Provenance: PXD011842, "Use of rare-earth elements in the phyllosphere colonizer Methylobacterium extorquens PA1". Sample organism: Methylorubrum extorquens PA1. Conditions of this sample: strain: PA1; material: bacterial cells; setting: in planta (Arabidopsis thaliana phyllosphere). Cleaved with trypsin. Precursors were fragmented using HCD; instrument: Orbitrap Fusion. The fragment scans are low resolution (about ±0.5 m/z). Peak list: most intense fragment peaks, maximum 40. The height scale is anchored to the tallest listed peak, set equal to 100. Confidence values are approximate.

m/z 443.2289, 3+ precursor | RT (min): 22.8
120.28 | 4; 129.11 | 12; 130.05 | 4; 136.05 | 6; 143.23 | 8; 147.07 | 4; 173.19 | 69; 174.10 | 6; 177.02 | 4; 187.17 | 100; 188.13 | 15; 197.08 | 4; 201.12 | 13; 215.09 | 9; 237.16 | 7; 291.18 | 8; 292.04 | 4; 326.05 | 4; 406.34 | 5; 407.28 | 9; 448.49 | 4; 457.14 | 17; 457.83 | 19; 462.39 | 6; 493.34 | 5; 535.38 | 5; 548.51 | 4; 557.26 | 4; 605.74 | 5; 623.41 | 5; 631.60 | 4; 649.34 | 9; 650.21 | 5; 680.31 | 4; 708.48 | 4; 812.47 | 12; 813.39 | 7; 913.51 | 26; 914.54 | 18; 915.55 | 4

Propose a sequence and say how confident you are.
  TLTVTYDKDGSK | 99%

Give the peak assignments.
[(147.07, "y(1)"), (291.18, "y(3)"), (406.34, "y(4)"), (649.34, "y(6)"), (812.47, "y(7)"), (913.51, "y(8)"), (457.14, "y(8)^2"), (557.26, "y(10)^2"), (215.09, "b(2)"), (129.11, "y(1)-H2O"), (197.08, "b(2)-H2O"), (187.17, "a(2)"), (136.05, "Y immonium"), (813.39, "y(7) isotope"), (914.54, "y(8) isotope")]

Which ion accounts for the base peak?
Ion: a(2). m/z: 187.17. Corresponds to the first 2 residues (TL), charge 1+, minus CO.